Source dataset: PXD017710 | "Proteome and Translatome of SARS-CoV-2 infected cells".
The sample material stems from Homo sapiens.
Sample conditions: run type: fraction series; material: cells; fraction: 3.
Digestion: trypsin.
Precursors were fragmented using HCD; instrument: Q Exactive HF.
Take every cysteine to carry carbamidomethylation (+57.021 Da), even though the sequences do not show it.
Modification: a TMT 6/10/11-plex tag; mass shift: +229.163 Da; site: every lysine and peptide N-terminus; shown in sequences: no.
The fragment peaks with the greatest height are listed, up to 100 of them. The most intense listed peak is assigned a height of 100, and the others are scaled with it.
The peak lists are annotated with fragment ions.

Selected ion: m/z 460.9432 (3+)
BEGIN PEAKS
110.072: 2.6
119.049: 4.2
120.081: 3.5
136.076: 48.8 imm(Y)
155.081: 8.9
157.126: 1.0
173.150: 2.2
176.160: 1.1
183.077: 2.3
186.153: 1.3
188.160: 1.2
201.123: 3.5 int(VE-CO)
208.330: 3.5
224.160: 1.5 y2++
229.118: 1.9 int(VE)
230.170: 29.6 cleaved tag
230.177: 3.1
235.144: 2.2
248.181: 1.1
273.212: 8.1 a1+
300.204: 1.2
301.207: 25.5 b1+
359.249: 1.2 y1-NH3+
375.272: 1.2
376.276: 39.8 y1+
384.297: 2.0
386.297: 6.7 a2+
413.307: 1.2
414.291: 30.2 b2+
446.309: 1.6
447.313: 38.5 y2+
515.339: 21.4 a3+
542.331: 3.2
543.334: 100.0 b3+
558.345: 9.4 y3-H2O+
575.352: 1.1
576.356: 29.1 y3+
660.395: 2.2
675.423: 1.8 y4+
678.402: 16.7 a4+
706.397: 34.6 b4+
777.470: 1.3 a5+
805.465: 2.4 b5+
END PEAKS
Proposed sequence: ALEYVEAK - 99%
Calculated monoisotopic mass: 1379.8066 Da
Error: +0.8 ppm
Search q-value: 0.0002
Protein match: Protein RRP5 homolog (PDCD11, Q14690)
Species: Homo sapiens
Precursor neutral mass: 1379.808 Da
Stretches of unproven order: none